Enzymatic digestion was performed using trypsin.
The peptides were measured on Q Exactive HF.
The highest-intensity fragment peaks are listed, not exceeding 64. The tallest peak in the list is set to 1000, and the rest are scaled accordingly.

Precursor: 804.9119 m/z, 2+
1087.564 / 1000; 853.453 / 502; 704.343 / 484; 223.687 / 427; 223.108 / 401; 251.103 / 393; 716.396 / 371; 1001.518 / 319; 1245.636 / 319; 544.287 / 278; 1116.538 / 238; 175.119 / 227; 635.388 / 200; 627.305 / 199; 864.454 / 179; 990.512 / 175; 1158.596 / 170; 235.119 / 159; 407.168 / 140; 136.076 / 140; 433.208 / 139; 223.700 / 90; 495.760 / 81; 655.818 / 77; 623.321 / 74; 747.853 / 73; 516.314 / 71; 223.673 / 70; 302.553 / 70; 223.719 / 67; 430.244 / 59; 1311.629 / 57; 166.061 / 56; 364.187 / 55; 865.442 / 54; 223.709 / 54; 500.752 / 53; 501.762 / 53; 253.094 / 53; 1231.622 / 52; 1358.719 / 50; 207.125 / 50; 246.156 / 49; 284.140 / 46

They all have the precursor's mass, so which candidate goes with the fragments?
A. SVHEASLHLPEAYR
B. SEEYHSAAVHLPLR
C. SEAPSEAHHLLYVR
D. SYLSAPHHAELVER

D, i.e. SYLSAPHHAELVER.

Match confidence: almost certain
Annotation:
136.076 → imm. Y
175.119 → y1
207.125 → internal PH-CO
223.108 → a2
235.119 → internal PH
251.103 → b2
364.187 → b3
433.208 → b4-H2O
495.760 → y8 2+
516.314 → y4
544.287 → y9 2+
623.321 → y11 2+
716.396 → y6
853.453 → y7
990.512 → y8
1087.564 → y9
1158.596 → y10
1245.636 → y11
1358.719 → y12